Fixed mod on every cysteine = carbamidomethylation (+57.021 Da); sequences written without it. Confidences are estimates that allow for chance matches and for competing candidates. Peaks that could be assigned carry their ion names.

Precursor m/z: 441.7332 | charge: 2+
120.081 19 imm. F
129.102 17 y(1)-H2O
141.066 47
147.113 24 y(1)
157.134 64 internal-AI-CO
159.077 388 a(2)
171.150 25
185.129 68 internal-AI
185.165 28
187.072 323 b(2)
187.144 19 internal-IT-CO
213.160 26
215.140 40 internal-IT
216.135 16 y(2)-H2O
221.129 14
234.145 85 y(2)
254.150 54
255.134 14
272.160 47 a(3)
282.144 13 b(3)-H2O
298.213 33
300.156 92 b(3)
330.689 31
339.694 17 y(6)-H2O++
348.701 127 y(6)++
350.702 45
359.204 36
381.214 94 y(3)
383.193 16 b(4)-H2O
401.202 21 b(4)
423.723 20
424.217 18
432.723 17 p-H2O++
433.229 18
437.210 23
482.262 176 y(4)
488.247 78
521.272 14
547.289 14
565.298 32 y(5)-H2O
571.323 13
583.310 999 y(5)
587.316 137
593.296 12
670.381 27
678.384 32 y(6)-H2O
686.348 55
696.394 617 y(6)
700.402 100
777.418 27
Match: N[+0.9840]AITTFSK
Reliability: firm, 99%
Mods: deamidation on N1
Monoisotopic mass: 881.4494 Da
Precursor mass error: +2.7 ppm
Intensity explained: 79%
Bonds covered: 6 of 7
Protein's organism: Homo sapiens
Observed mass: 881.452 Da
Stretches of unproven order: N1-A2

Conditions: This one is from Homo sapiens. For digestion, trypsin was used. Precursors were fragmented using HCD.